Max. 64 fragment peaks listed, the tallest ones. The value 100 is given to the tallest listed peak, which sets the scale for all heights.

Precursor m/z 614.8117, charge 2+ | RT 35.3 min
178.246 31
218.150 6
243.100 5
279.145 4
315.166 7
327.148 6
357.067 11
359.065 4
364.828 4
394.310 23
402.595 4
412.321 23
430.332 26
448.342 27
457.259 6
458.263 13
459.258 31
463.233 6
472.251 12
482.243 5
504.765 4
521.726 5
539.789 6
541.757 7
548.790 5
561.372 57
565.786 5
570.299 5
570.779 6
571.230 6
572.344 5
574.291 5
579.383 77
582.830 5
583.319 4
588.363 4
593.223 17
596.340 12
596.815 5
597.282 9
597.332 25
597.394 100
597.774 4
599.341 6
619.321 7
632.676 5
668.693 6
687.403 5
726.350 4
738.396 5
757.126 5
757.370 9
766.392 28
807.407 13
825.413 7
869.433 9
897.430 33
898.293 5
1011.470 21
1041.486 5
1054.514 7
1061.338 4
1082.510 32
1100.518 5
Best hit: RVSEFFMNAK (0.99)
Chemical formula: C55H85N15O15S | Share of listed intensity explained: 22% | Bonds covered: 6 of 9 | From protein: Inhibitor of growth protein 3 (ING3, Q9NXR8) | Observed mass: 1227.609 Da
Annotated peaks: 218.150 [y2]; 463.233 [y4]; 757.370 [y6]; 472.251 [b4]; 619.321 [b5]; 766.392 [b6]; 897.430 [b7]; 1011.470 [b8]; 1082.510 [b9]; 541.757 [b9²⁺]; 315.166 [y3-NH3]; 738.396 [a6]; 869.433 [a7]; 1054.514 [a9]

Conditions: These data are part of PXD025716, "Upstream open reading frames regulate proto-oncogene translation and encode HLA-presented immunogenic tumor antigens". The biological material was derived from Homo sapiens. No protease was added before measurement. Spectra were acquired by CID fragmentation.